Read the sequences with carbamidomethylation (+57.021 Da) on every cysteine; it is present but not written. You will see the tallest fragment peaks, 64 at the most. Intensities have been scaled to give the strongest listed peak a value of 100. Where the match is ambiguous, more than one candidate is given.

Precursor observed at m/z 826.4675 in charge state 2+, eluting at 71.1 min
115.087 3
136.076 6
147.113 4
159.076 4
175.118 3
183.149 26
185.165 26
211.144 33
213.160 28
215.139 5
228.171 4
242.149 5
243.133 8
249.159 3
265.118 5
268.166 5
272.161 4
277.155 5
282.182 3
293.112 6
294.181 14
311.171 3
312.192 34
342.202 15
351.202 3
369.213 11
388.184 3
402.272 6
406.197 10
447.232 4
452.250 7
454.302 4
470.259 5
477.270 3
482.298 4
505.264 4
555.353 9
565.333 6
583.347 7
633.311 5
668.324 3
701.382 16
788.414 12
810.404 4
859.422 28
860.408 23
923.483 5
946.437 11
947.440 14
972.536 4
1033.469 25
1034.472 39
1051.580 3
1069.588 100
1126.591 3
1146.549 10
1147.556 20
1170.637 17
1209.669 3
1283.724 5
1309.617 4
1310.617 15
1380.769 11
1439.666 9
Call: TGLPLTPIASPSDAAIK
ID confidence: 0.75
Close rivals: TGLPITPIASPSDAAIK 0.25
I/L variants: identical fragment masses.
Measured neutral mass: 1650.920 Da
Assigned peaks for the first candidate:
147.113	y(1)
159.076	b(2)
268.166	int. GLP
272.161	b(3)
282.182	int. PIA
294.181	int. PLT-H2O
312.192	int. PLT
351.202	b(4)-H2O
369.213	b(4)
402.272	y(4)
454.302	a(5)
482.298	b(5)
555.353	a(6)
565.333	b(6)-H2O
583.347	b(6)
701.382	y(7)
788.414	y(8)
972.536	y(10)
1051.580	y(11)-H2O
1069.588	y(11)
1170.637	y(12)
1283.724	y(13)
1380.769	y(14)
Looks chimeric with: VLEYLSSPEWANSR [z=2] - y(1) 175.118, b(2) 213.160, b(3) 342.202, y(4) 447.232, b(4) 505.264, y(5) 633.311, y(8) 946.437, y(9) 1033.469, y(10) 1146.549, y(11) 1309.617

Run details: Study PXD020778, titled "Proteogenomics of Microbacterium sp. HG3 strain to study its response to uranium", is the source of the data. Derived from Microbacterium sp. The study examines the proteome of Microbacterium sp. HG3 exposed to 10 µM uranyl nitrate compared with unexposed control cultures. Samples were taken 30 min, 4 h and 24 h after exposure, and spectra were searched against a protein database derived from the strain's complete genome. The peptides result from digestion with trypsin. Acquisition instrument: Q Exactive HF.